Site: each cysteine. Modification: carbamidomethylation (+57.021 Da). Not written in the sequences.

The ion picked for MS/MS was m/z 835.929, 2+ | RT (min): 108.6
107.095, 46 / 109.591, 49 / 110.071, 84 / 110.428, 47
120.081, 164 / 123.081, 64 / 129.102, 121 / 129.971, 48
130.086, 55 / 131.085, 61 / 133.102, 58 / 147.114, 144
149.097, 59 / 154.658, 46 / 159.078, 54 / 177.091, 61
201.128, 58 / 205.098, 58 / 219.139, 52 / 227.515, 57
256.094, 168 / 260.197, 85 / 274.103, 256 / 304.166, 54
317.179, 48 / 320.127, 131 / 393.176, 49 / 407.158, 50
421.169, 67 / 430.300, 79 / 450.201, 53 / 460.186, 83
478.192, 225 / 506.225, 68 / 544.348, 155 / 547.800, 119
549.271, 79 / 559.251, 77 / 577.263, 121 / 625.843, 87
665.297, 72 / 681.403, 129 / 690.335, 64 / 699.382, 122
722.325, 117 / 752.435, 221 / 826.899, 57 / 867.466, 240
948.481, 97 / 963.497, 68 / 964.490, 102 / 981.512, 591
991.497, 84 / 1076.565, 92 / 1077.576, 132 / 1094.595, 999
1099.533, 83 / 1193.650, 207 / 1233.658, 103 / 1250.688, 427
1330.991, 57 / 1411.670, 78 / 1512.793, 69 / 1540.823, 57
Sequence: ASDFGVLNDAHNGLLK
Est. probability: 0.99
PTMs: none | Monoisotopic mass: 1669.8424 Da | Intensity explained: 80% | Backbone bonds with an ion: 13 of 15 | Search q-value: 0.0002 | From protein: ATP synthase subunit 5, mitochondrial (ATP5, P09457) | Residues: 122-137 | Species: Saccharomyces cerevisiae
Peak identities:
- 147.114: y1
- 260.197: y2
- 430.300: y4
- 544.348: y5
- 681.403: y6
- 752.435: y7
- 867.466: y8
- 981.512: y9
- 1094.595: y10
- 547.800: y10++
- 1193.650: y11
- 1250.688: y12
- 625.843: y12++
- 699.382: y13++
- 1512.793: y14
- 159.078: b2
- 274.103: b3
- 421.169: b4
- 478.192: b5
- 577.263: b6
- 690.335: b7
- 1411.670: b14
- 129.102: y1-H2O
- 130.086: y1-NH3
- 963.497: y9-H2O
- 964.490: y9-NH3
- 1076.565: y10-H2O
- 1077.576: y10-NH3
- 1233.658: y12-NH3
- 256.094: b3-H2O
- 460.186: b5-H2O
- 559.251: b6-H2O
- 393.176: a4
- 450.201: a5
- 205.098: internal-FG
- 304.166: internal-FGV
- 320.127: internal-DFG
- 407.158: internal-SDFG
- 110.071: imm H
- 120.081: imm F

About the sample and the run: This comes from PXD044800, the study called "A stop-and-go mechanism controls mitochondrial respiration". Sample organism: Saccharomyces cerevisiae. Experimental condition: material: mitochondria. Proteolysis: trypsin. Run on Orbitrap Exploris 480.